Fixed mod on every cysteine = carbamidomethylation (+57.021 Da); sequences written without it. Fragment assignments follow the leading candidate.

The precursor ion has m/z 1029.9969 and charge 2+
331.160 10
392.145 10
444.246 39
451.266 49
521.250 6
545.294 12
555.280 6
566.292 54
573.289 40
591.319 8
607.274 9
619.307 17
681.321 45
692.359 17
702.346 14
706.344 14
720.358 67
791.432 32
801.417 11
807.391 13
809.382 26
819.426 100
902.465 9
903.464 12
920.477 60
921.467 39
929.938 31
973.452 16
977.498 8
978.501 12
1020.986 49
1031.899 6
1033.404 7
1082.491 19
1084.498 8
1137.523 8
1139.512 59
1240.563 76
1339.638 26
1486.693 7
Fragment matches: 451.266 is y3 +YLR, 566.292 is y4 +D, 681.321 is y5 +D, 809.382 is y6 +Q, 1082.491 is y8 +CL, 1139.512 is y9 +G, 1240.563 is y10 +T, 1339.638 is y11 +V, 1486.693 is y12 +F, 929.938 is y15²⁺ +KDE, 973.452 is y16²⁺ +S, 444.246 is b4, 573.289 is b5 +E, 720.358 is b6 +F, 819.426 is b7 +V, 920.477 is b8 +T, 977.498 is b9 +G, 1137.523 is b10 +C, 555.280 is b5-H2O, 702.346 is b6-H2O, 801.417 is b7-H2O, 902.465 is b8-H2O, 545.294 is a5, 692.359 is a6, 791.432 is a7, 1020.986 is parent-H2O²⁺, 331.160 is internal SKD, 392.145 is internal DEF
Putative peptide: LSKDEFVTGCLQDDYLR [99%]
Mods: only the fixed ones
Calculated monoisotopic mass: 2057.9728 Da
Precursor mass error: +3.1 ppm
Explained intensity: 86%
Bonds covered: 13 of 16
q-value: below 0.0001

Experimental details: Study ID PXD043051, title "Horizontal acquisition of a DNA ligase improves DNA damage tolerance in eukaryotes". The sample was prepared from Adineta vaga. Recorded for this sample: material: whole animal soluble protein extract. Peptides were produced with trypsin as the protease. Data were collected on timsTOF Pro.